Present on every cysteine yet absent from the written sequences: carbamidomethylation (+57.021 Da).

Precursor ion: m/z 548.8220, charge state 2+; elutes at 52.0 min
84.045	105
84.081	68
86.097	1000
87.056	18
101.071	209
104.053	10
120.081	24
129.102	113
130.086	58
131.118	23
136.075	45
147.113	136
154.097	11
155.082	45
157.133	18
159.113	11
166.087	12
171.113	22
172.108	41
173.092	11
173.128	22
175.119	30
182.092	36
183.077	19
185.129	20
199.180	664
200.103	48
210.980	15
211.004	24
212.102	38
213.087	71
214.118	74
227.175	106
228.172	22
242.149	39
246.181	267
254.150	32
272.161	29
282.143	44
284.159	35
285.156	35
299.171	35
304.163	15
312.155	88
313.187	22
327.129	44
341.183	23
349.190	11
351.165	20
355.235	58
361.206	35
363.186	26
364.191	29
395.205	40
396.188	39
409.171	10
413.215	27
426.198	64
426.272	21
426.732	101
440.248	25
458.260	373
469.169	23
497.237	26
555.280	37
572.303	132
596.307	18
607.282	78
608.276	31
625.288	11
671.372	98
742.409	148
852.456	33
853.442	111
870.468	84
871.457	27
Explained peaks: 86.10 is imm(L/I), 199.18 is a2, 458.26 is y4, 246.18 is y2, 101.07 is imm(Q), 742.41 is y7, 147.11 is y1, 572.30 is y5, 129.10 is y1-H2O, 853.44 is y8-NH3, 227.18 is b2, 84.05 is imm(Q-NH3), 426.73 is y8-H2O²⁺, 671.37 is y6, 312.16 is int PDV, 870.47 is y8, 214.12 is int VN, 213.09 is int PD, 84.08 is imm(K-NH3), 426.20 is int VNPD, 355.24 is b3, 130.09 is y1-NH3, 200.10 is int QA, 327.13 is int NPD, 172.11 is int QA-CO, 242.15 is int IQ, 212.10 is int NP, 555.28 is y5-NH3, 361.21 is y3, 285.16 is int AVN, 299.17 is int QAV, 852.46 is y8-H2O, 413.22 is int QAVN, 440.25 is y4-H2O, 171.11 is int AV, 313.19 is int IQA, 228.17 is y2-H2O, 426.27 is b4, 87.06 is imm(N)
Proposed sequence: LIQAVNPDVK
Estimated probability: 0.99
Elemental formula: C49H85N13O15 | Bond coverage: 8 of 9 | Neutral mass: 1095.629 Da

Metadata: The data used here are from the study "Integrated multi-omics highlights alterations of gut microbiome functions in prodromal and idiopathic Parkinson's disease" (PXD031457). Multi-omics study (metagenomics, metatranscriptomics, metabolomics and metaproteomics) of fecal microbiomes from people with Parkinson's disease, people with idiopathic REM sleep behaviour disorder (a prodrome of Parkinson's disease) and healthy controls. These runs are label-free metaproteomics of stool samples, aimed at functional differences of the gut microbiome between the groups. Sample conditions: organism: human gut metagenome; material: feces; clinical group: idiopathic REM sleep behaviour disorder. Enzymatic digestion was performed using trypsin. Mass spectrometer used: Q Exactive HF.